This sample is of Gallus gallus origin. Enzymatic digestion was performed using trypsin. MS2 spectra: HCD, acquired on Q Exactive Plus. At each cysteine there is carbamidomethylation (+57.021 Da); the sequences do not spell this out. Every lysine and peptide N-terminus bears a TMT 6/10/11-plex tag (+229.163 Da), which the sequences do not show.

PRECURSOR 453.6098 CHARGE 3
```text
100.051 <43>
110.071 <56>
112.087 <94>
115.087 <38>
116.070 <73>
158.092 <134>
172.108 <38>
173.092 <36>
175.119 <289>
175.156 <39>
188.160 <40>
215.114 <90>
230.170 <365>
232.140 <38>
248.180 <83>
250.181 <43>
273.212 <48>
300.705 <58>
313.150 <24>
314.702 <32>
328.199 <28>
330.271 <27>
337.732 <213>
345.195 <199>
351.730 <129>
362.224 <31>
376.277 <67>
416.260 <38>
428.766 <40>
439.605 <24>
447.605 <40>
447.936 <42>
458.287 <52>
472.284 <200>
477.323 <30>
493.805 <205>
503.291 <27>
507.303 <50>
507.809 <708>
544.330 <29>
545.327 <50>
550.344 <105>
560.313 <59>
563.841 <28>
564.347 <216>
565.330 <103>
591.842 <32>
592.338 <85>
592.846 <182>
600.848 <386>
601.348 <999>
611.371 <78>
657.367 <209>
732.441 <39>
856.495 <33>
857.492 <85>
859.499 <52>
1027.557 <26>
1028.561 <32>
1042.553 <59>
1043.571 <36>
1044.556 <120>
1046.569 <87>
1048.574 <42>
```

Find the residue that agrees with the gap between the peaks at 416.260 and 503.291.
Taking the difference yields 87.031, in agreement with serine (S), residue mass 87.032.

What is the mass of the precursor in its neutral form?
1357.808 Da, which is the difference m/z − 1.00728 multiplied by 3.

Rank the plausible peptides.
  DKPGSALGR, probability 99%

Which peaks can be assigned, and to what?
imm(R-NH3) (112.087), y1-NH3 (158.092), y1 (175.119), y2-NH3 (215.114), whole tag (230.170), y2 (232.140), internal-PGSA (313.150), y3-NH3 (328.199), b1 (345.195), b2^2 (351.730), y4 (416.260), b4^2 (428.766), prec-H2O^3 (447.605), prec-NH3^3 (447.936), b5^2 (472.284), y5 (503.291), y6 (560.313), b7^2 (564.347), b8^2 (592.846), y7 (657.367)